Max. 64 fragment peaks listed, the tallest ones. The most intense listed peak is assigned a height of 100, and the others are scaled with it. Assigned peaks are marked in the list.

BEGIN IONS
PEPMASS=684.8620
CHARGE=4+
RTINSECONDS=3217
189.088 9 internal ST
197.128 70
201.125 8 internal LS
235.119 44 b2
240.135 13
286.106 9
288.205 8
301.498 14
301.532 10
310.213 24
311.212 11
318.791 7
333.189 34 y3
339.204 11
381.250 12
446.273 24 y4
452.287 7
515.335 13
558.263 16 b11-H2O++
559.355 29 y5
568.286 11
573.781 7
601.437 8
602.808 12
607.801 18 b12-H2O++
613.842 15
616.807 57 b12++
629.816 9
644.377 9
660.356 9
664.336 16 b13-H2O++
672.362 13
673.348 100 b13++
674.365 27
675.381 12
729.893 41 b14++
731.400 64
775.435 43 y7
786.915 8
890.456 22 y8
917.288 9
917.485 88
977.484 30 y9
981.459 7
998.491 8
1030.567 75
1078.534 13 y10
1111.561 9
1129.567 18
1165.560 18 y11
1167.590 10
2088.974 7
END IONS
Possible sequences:
1. PHSSEGRPTPSVLLLSTSDTDLLSAR, very likely
PTMs: none | Molecular formula: C116H194N34O42 | Explained intensity: 45% | Bond coverage: 12 of 25 | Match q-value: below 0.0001
Further peaks fit a co-eluting peptide: AAPVLWSEQVLR/2 at m/z 684.89, with b3 240.135, y2 288.205, b4 339.204, b5 452.287, y5 644.377, y6 731.400, y7 917.485, y8 1030.567

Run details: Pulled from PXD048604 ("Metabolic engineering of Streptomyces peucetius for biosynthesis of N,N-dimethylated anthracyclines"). Origin (species): Streptomyces peucetius subsp. caesius. Cleaved with trypsin. Instrument = Q Exactive HF; fragmentation = HCD.